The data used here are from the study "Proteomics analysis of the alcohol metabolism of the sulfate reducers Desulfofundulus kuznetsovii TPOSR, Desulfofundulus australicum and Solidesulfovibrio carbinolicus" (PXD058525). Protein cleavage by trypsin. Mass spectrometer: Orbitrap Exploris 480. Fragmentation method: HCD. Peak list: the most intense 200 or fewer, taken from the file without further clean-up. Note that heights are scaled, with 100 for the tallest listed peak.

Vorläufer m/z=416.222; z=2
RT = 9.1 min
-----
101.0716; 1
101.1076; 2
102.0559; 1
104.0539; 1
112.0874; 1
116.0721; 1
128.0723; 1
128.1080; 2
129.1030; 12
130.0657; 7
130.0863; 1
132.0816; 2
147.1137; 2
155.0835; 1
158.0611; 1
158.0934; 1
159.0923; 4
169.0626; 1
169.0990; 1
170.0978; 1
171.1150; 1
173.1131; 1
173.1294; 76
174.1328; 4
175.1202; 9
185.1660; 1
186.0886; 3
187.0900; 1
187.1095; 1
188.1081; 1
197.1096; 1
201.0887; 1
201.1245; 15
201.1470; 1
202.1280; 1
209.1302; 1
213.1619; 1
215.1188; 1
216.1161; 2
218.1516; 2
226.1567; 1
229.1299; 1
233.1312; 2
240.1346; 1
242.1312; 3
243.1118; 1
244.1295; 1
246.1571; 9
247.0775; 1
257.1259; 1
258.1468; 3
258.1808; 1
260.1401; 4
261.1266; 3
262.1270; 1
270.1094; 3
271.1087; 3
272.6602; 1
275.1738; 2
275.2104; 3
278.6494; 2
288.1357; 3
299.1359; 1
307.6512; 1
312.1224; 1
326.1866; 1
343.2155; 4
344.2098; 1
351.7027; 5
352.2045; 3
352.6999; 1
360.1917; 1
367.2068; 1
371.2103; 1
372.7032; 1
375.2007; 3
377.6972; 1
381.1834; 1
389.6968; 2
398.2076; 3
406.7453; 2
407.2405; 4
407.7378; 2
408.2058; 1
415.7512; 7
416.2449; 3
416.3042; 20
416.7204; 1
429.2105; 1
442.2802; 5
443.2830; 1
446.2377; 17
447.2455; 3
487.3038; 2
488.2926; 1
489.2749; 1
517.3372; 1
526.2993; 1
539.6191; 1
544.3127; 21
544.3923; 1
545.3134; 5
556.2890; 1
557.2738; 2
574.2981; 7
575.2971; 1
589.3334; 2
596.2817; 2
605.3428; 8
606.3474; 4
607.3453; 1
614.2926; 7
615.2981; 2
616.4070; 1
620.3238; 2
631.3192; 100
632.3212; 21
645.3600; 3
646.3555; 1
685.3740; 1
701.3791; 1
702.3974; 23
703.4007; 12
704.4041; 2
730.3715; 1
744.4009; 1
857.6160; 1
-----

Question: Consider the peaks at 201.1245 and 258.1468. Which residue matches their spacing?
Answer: The residue matching the gap of 57.0223 is glycine (G), residue mass 57.0215.

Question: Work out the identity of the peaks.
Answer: imm. Q 101.0716, imm. E 102.0559, imm. R-NH3 112.0874, y1-NH3 158.0934, int. LG 171.1150, a2 173.1294, a2 iso1 174.1328, y1 175.1202, int. GQ 186.0886, int. GQ iso1 187.0900, int. AE 201.0887, b2 201.1245, b2 iso1 202.1280, y2-NH3 229.1299, b3-H2O 240.1346, y2 246.1571, int. GQA 257.1259, b3 258.1468, y5-H2O^2 278.6494, y6-NH3^2 307.6512, y7^2 372.7032, y3 375.2007, y4-NH3 429.2105, y4 446.2377, y4 iso1 447.2455, y5-H2O 556.2890, y5-NH3 557.2738, y5 574.2981, y5 iso1 575.2971, y6-NH3 614.2926, y6-NH3 iso1 615.2981, y6 631.3192, y6 iso1 632.3212, y7 744.4009

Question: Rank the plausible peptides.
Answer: SLGQAEAR
Confidence in the match: 0.99

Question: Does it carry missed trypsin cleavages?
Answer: Zero missed sites.

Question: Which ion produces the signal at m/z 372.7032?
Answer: The identity of the m/z 372.7032 peak is y7^2: the last 7 residues (LGQAEAR), charge 2+.